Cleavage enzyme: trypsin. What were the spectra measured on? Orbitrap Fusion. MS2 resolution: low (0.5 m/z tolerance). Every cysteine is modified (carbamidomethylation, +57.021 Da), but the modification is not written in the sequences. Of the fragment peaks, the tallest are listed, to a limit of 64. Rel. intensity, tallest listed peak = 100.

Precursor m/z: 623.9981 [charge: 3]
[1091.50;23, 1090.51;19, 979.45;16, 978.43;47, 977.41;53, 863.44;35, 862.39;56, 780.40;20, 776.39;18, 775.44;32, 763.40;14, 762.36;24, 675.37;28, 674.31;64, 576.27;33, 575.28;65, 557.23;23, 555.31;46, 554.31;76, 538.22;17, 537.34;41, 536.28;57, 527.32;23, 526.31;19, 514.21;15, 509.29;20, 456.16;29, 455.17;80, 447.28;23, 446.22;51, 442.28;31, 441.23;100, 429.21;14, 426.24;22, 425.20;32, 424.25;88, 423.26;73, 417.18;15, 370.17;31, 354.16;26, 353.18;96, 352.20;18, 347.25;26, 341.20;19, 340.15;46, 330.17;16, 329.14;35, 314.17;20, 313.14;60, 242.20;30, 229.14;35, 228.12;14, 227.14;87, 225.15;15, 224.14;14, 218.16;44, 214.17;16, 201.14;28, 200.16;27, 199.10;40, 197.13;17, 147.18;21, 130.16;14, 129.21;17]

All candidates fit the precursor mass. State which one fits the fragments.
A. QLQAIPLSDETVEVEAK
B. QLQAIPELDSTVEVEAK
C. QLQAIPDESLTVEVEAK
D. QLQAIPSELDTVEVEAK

The peptide is QLQAIPELDSTVEVEAK (B). Ion matches (b and y): 11 for A, 15 for B, 11 for C and 11 for D.

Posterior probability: 99%
Ions assigned: b4 441.23, b3-NH3 353.18, b5 554.31, y5 575.28, y6 674.31, b5-H2O 536.28, y8 or b16²⁺ 862.39, y9 977.41, y4 446.22, y2 218.16, y5 isotope 576.27, y7 775.44, b3 370.17, b4 isotope 442.28, b2 242.20, y2-NH3 201.14, y6 isotope 675.37, y3 347.25, b3-NH3 isotope 354.16, b7-H2O or b14²⁺ 762.36, y5-H2O 557.23, y1 147.18, b7 780.40, a5 526.31, y10 1090.51, y7 isotope 776.39, b3-H2O 352.20, a2 214.17, b2-NH3 225.15, b2-H2O 224.14, y4-NH3 429.21